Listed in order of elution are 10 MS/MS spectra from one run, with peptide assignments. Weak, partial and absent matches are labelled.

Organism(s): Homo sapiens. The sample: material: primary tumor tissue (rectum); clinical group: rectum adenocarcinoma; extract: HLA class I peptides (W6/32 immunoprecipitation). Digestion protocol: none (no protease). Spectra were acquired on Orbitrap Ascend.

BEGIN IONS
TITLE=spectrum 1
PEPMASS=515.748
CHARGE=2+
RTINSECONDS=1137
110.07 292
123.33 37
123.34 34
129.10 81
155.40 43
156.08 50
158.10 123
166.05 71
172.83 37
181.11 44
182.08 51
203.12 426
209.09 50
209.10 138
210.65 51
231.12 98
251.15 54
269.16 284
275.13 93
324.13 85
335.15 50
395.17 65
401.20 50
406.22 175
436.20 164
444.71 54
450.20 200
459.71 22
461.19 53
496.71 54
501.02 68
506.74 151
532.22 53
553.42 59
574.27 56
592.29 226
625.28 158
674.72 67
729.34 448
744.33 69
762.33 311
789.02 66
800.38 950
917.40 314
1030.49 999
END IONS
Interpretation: MVAHADHHL
Confidence in the match: 99%
Other contenders: none in contention
Fragment ions: precursor (1030.49) | y7 (800.38) | y6 (729.34) | a2 (203.12) | b7 (762.33) | H immonium (110.07) | y2 (269.16) | y5 (592.29) | b8++ (450.20) | y3 (406.22) | b6 (625.28) | precursor-H2O++ (506.74) | int. AH (209.10) | b2 (231.12) | int. HH (275.13) | int. HAD (324.13) | b7-H2O (744.33) | int. AHAD (395.17) | y5-H2O (574.27) | y2-H2O (251.15) | int. HADH (461.19) | int. AH-CO (181.11)

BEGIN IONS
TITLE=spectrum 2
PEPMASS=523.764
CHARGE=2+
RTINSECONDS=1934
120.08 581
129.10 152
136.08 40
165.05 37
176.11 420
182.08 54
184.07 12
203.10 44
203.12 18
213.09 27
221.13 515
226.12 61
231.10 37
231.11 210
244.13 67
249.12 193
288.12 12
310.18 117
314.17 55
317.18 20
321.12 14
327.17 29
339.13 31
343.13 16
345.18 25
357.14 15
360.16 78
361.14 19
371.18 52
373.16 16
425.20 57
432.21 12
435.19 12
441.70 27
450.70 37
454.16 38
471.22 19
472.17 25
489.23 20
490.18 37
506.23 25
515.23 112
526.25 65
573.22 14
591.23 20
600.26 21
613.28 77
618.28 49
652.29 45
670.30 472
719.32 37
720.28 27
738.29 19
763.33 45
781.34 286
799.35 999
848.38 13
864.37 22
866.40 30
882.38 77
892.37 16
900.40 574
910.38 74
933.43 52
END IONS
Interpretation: none found
Some peaks fit a peptide that may have been co-isolated: FTEGSTDKY, charge 2, m/z 524.24; its peaks: y1 (182.08) | b2 (249.12) | y2 (310.18) | y3 (425.20) | b4 (435.19) | y4 (526.25) | y5 (613.28) | y6 (670.30) | b7 (738.29) | y7 (799.35) | y8 (900.40)

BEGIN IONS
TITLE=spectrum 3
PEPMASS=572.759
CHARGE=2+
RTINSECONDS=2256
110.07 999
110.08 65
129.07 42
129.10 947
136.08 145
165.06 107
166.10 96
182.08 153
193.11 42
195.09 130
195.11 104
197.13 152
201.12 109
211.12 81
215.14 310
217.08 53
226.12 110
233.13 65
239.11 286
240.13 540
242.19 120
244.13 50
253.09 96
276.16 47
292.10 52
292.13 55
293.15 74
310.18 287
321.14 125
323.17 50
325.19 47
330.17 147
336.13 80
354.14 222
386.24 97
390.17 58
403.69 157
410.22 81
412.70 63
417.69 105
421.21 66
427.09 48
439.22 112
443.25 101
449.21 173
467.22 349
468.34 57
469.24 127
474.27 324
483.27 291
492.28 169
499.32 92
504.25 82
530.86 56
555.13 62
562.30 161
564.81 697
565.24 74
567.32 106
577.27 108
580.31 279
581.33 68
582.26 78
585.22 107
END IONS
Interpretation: unidentified

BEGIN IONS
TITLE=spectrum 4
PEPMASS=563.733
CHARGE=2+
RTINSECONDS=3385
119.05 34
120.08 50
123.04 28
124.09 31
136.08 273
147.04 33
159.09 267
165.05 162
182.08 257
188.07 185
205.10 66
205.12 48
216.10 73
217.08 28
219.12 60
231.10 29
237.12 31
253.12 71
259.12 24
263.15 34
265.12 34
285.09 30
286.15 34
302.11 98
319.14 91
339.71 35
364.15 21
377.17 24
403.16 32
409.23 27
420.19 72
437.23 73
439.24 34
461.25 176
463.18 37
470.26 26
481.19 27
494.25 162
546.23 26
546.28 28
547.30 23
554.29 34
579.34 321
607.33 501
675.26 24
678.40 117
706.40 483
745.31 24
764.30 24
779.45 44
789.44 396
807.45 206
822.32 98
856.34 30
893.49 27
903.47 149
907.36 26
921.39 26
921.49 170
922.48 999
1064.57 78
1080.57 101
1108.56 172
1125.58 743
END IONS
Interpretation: YTDTYTEAY
Confidence in the match: 90%
Other contenders: none in contention
Fragment ions: Y immonium (136.08) | y1 (182.08) | y2 (253.12) | b4-H2O (463.18) | b2 (265.12) | a2 (237.12) | b7-H2O (856.34) | b4 (481.19) | b6 (745.31) | y3-H2O (364.15)

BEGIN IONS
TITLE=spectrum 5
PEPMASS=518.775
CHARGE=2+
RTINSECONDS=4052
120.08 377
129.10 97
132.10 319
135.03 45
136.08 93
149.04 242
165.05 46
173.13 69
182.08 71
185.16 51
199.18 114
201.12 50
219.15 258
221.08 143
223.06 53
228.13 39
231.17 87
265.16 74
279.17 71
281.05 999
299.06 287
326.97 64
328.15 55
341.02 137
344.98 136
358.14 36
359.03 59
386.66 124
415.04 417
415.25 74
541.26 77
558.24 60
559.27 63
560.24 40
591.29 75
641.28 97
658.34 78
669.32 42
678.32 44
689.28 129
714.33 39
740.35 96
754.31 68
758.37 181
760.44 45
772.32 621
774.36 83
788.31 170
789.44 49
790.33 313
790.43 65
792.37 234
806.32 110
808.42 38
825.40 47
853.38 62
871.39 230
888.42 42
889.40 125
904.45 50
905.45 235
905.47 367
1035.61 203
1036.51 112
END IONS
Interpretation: NSKFNSNLL
Confidence in the match: 65%
Other contenders: none in contention
Fragment ions: F immonium (120.08) | y8-NH3 (905.47) | y1 (132.10) | b8 (905.45) | b7 (792.37) | b7-H2O (774.36) | b5 (591.29) | b6 (678.32) | b8-NH3 (888.42)

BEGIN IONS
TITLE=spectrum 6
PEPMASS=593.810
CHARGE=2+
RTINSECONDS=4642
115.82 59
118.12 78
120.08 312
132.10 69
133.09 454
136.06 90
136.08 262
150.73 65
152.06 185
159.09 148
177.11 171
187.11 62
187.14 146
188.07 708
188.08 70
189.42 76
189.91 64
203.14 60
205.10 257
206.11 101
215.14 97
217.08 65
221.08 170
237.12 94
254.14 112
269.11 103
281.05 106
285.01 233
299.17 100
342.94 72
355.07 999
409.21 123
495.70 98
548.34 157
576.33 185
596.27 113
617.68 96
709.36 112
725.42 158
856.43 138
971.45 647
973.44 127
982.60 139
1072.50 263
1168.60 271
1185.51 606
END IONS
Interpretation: LTDEHIFQAI
Confidence in the match: 90%
Other contenders: none in contention
Fragment ions: F immonium (120.08) | a2 (187.14) | b7 (856.43) | b5 (596.27) | b6 (709.36) | b2 (215.14) | y1 (132.10) | y2 (203.14)

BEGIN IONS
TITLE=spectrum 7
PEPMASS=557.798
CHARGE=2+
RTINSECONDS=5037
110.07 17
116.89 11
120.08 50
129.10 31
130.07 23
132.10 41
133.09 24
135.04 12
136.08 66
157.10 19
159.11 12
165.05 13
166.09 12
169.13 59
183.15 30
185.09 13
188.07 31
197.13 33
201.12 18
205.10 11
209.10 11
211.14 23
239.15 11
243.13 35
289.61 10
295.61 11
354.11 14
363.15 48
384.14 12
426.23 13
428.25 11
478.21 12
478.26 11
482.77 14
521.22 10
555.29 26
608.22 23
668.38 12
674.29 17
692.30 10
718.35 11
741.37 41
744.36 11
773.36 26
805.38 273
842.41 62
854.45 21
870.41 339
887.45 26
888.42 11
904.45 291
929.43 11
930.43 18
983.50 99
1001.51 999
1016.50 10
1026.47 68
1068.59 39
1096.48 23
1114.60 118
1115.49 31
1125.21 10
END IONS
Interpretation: IPVSRDWEL
Confidence in the match: 99%
Other contenders: none in contention
Fragment ions: y8 (1001.51) | y7 (904.45) | y6 (805.38) | precursor (1114.60) | b8 (983.50) | int. PV-CO (169.13) | int. PVSRDW (741.37) | y1 (132.10) | y2-H2O (243.13) | int. PV (197.13) | a2 (183.15) | int. PVSRD (555.29) | b2 (211.14) | b7 (854.45) | b6 (668.38)

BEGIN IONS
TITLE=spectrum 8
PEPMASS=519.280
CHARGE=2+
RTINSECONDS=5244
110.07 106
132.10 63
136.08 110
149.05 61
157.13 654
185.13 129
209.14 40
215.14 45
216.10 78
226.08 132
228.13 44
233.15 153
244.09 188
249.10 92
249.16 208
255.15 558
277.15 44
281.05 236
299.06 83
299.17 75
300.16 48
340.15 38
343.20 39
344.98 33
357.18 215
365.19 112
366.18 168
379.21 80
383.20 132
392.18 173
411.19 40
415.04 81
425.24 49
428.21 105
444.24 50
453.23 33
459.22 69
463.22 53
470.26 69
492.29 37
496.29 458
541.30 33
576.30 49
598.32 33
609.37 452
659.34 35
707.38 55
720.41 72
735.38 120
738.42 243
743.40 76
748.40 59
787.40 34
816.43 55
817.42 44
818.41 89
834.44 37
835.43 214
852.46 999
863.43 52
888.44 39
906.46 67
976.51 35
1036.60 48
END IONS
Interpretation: no peptide assigned

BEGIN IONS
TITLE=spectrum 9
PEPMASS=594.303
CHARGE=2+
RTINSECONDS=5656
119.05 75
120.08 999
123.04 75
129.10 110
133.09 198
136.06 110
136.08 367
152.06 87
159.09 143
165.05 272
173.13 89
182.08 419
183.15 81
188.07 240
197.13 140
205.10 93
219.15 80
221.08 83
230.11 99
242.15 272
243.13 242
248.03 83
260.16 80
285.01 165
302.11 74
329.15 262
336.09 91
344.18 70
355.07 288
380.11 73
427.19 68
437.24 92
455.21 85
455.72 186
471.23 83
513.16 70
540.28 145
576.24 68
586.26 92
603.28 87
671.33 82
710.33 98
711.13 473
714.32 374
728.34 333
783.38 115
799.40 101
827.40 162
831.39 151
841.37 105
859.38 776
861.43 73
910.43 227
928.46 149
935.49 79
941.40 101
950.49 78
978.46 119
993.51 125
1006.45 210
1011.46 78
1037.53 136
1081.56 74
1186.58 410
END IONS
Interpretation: MPIEDQLTQI
Confidence in the match: 90%
Other contenders: none in contention
Fragment ions: b6 (714.32) | y2-H2O (242.15) | y2-NH3 (243.13) | b8-H2O (910.43) | b7 (827.40) | b8 (928.46) | b5 (586.26) | b4 (471.23) | y2 (260.16) | y3-NH3 (344.18)

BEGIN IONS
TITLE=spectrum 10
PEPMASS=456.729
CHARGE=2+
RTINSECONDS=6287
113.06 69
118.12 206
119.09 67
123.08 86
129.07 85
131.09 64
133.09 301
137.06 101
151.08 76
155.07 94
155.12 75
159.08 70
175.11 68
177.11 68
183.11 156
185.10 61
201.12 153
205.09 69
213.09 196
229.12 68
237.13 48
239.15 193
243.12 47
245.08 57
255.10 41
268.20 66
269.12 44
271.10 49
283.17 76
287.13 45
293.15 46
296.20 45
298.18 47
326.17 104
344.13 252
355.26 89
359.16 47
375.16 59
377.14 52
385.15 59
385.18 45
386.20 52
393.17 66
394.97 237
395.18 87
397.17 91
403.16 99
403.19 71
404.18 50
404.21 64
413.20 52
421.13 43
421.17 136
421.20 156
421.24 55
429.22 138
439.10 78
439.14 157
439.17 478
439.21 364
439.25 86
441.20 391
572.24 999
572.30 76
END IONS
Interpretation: unknown